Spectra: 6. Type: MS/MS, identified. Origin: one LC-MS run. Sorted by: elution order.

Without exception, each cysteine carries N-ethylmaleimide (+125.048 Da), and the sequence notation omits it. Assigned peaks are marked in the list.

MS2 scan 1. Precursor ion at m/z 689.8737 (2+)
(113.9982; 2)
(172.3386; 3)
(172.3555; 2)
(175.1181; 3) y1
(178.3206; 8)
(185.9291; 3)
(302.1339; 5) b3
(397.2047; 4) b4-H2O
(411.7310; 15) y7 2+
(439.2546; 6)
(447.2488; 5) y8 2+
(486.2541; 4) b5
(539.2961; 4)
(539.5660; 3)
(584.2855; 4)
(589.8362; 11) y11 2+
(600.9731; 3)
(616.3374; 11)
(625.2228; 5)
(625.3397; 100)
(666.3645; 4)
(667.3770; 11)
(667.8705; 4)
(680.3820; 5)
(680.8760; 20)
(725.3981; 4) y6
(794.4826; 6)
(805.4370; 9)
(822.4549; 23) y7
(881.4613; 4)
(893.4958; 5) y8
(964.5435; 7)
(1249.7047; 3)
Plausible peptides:
1. AETLAAPPAERPR (confidence 99%)
Precursor mass error: -2.6 ppm
Backbone bonds with an ion: 6 of 12
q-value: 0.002
Precursor neutral mass: 1377.733 Da

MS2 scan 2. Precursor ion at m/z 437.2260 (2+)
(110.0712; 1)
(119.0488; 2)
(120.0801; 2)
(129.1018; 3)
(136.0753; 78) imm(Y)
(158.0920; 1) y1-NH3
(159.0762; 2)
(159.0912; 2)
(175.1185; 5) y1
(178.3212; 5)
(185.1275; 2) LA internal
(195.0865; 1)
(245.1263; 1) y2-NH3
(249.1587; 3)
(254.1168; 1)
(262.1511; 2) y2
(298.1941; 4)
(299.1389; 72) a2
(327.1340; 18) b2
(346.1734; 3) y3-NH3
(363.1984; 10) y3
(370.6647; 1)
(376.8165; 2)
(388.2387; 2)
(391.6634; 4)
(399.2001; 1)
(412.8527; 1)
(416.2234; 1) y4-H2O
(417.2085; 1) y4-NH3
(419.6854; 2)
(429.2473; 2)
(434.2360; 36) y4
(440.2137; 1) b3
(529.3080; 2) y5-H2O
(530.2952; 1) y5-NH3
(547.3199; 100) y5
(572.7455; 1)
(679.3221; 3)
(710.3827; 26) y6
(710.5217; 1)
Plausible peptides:
1. YYLATSR (confidence 99%)
Precursor mass error: -2.0 ppm
Backbone bonds with an ion: 6 of 6
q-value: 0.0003
Precursor neutral mass: 872.437 Da

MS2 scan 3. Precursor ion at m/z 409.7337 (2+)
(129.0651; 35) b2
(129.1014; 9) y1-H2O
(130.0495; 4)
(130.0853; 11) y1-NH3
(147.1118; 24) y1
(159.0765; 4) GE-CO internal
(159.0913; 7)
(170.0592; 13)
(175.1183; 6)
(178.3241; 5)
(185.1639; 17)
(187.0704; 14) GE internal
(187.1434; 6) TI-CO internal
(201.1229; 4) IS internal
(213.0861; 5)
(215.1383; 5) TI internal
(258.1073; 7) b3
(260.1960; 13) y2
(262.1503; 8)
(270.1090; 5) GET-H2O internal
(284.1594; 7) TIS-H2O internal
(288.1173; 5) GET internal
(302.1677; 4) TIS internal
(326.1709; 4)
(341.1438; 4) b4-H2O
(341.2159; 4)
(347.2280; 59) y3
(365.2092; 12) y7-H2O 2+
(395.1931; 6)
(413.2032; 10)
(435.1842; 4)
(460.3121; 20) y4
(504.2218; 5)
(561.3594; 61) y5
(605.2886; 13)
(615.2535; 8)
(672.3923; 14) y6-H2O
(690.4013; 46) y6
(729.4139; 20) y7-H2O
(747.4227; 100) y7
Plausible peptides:
1. AGETISIK (confidence 99%)
Precursor mass error: -2.1 ppm
Backbone bonds with an ion: 7 of 7
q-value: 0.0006
Precursor neutral mass: 817.453 Da

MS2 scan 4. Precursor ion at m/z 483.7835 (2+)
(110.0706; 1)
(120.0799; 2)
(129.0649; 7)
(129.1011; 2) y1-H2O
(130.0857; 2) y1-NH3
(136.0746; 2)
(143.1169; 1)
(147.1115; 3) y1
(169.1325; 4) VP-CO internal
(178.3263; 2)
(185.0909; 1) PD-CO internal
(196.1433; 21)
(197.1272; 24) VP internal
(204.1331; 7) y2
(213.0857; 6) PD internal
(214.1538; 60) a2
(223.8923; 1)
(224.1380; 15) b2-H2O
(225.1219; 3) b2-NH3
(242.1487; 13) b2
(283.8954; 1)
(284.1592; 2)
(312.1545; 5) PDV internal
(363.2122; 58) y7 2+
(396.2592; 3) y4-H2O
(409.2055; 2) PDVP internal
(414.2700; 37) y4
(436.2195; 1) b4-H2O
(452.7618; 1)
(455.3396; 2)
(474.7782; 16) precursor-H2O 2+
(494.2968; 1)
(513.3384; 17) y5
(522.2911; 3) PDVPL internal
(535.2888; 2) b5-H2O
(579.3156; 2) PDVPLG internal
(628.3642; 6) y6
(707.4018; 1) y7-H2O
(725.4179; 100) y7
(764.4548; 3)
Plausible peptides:
1. QIPDVPLGK (confidence 99%)
Precursor mass error: -2.2 ppm
Backbone bonds with an ion: 6 of 8
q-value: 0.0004
Precursor neutral mass: 965.552 Da

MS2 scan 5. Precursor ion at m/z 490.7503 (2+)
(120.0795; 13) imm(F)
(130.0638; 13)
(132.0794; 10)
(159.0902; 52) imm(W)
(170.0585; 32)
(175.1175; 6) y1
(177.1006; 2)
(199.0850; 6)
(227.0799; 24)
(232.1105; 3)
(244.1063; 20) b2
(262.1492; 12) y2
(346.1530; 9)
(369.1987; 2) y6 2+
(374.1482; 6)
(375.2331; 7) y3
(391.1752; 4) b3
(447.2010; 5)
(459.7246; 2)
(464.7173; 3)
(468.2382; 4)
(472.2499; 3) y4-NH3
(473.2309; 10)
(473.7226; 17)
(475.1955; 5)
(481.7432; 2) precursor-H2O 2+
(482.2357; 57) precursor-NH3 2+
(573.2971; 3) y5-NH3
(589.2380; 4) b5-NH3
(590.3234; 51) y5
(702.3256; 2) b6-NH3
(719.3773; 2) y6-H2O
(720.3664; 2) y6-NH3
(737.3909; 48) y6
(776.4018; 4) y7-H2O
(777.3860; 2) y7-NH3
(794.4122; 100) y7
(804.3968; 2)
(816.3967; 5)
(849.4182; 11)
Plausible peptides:
1. WGFTNLSR (confidence 99%)
Precursor mass error: -1.5 ppm
Backbone bonds with an ion: 6 of 7
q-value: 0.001
Precursor neutral mass: 979.486 Da

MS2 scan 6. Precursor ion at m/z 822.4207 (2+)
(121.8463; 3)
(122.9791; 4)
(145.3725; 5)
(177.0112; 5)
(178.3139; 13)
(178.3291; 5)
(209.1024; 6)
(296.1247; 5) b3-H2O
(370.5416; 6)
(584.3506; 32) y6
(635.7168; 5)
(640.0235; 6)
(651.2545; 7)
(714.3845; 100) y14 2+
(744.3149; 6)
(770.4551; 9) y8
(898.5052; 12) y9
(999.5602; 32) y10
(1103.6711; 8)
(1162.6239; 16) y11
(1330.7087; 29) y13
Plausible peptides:
1. [Acetyl]-SSPPAYTQSVPAAGLR (confidence 90%)
Precursor mass error: -2.8 ppm
Backbone bonds with an ion: 7 of 15
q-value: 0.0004
Precursor neutral mass: 1642.827 Da

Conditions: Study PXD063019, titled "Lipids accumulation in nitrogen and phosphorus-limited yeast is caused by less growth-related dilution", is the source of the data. Organisms in this study: Yarrowia lipolytica and Rhodotorula toruloides. Sample conditions: strain: IFO0880; material: cells; method: label-free data-dependent acquisition, Orbitrap Fusion Lumos. Protease used: trypsin. Fragmentation: HCD.